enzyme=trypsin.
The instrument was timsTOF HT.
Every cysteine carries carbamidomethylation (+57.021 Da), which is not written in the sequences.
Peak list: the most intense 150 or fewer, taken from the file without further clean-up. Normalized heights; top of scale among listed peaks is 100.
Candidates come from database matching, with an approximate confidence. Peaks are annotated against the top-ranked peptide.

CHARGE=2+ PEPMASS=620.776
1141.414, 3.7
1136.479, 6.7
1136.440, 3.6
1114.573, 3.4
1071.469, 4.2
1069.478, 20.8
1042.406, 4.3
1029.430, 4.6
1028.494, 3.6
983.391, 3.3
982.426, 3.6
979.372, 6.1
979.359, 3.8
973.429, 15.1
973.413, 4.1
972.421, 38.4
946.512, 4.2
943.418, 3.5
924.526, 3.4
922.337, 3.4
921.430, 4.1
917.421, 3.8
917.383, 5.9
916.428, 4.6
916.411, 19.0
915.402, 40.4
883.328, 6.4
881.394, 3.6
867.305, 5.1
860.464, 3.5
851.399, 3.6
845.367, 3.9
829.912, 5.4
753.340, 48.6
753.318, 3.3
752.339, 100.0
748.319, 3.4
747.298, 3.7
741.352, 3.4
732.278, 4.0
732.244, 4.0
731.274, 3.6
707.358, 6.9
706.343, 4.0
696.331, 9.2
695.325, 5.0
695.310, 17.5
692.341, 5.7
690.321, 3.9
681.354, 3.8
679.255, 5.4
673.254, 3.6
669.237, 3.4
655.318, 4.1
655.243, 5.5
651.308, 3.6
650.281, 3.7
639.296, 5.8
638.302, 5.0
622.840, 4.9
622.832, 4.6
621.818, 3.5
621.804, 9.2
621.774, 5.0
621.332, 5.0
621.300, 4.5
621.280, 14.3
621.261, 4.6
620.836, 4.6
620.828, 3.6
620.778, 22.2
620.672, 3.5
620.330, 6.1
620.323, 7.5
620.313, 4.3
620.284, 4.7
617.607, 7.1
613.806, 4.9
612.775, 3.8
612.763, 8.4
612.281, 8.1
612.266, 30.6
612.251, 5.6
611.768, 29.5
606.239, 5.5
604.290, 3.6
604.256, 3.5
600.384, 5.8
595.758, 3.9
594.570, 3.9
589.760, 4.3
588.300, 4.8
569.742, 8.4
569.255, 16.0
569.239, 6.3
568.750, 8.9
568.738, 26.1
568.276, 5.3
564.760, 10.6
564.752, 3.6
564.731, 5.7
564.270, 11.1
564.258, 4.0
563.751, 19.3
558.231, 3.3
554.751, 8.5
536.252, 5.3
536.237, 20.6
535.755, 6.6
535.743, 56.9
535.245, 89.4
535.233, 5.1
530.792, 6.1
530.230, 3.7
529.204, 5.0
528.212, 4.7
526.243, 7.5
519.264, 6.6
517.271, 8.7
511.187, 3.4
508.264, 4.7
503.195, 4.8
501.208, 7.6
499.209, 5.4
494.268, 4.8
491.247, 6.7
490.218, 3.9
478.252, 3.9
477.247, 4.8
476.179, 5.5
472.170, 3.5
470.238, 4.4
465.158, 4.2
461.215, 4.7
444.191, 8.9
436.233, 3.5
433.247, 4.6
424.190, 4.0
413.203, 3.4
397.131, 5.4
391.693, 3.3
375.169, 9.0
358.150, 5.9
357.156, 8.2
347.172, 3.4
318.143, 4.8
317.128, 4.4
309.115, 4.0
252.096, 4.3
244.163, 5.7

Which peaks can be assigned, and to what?
y2 +PK at 244.163, y5 +SCF at 638.302, y6 +G at 695.325, y7 +G at 752.339, y8 +Y at 915.402, y9 +G at 972.421, y10 +P at 1069.478, y10(2+) at 535.245, y11(2+) +G at 563.751, y10-18(2+) at 526.243, y11-18(2+) at 554.751, b3-17 at 252.096, b4-17 at 309.115, b6-18 at 528.212, b6-17 at 529.204, b8-17 at 673.254, b10-18 at 979.372, precursor-18(2+) at 611.768, precursor-17(2+) at 612.266, precursor(2+) at 620.778, int. PGY at 318.143, int. GPGY at 375.169, y10(2+) M+1 at 535.743, y11(2+) M+1 at 564.258, precursor-17(2+) M+1 at 612.763, y7 M+1 at 753.340, y8 M+1 at 916.411, y8 M+2 at 917.421, y9 M+1 at 973.429

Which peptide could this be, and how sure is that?
NGPGYGGSCFPK (confidence 99%)